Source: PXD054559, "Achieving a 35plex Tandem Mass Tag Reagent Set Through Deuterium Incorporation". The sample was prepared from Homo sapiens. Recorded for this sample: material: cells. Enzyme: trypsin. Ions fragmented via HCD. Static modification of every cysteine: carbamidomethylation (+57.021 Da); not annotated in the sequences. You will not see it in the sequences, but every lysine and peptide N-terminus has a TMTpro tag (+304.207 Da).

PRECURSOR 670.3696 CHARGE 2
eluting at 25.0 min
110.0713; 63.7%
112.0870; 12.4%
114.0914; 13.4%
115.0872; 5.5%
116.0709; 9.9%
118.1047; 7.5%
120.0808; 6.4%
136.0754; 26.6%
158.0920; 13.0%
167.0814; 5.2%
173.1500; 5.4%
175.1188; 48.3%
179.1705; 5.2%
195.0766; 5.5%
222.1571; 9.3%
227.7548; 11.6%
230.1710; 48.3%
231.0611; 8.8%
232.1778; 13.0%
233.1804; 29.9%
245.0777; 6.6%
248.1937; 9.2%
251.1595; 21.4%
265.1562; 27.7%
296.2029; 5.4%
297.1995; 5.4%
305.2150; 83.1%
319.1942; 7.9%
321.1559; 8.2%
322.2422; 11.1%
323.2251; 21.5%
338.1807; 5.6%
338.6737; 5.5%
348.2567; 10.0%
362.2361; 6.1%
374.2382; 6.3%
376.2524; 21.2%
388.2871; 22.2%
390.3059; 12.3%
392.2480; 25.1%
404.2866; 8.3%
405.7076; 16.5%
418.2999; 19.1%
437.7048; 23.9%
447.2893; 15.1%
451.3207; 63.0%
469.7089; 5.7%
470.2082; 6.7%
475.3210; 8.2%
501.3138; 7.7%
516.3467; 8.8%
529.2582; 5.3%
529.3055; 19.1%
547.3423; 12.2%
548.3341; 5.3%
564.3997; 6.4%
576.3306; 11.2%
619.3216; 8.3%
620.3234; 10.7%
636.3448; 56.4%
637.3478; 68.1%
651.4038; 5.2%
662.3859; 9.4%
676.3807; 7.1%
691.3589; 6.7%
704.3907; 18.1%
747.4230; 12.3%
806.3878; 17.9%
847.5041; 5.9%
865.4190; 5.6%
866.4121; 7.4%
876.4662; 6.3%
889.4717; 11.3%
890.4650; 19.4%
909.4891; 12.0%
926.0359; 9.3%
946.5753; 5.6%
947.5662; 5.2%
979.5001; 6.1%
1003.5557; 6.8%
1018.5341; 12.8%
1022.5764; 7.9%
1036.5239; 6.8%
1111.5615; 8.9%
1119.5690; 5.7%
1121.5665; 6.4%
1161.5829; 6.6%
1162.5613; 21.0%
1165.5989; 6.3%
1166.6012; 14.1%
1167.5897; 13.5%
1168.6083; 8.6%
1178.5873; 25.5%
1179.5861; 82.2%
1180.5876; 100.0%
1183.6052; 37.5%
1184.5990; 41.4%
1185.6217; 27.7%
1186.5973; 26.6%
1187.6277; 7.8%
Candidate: GINDQGLYR 90%
Modifications: only the fixed ones; Precursor mass error: +2.2 ppm; Share of listed intensity explained: 18%; Bond coverage: 6 of 8; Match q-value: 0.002; Taxon: Homo sapiens; Measured neutral mass: 1338.725 Da; Order not shown by the fragments: N3-D4, Q5-G6
Peaks accounted for: 305.2150 tag ion; 636.3448 y5; 175.1188 y1; 136.0754 imm. Y; 704.3907 b4; 158.0920 y1-17; 112.0870 imm. R-17; 889.4717 b6; 619.3216 y5-17; 475.3210 b2; 321.1559 y2-17; 362.2361 b1; 338.1807 y2; 865.4190 y7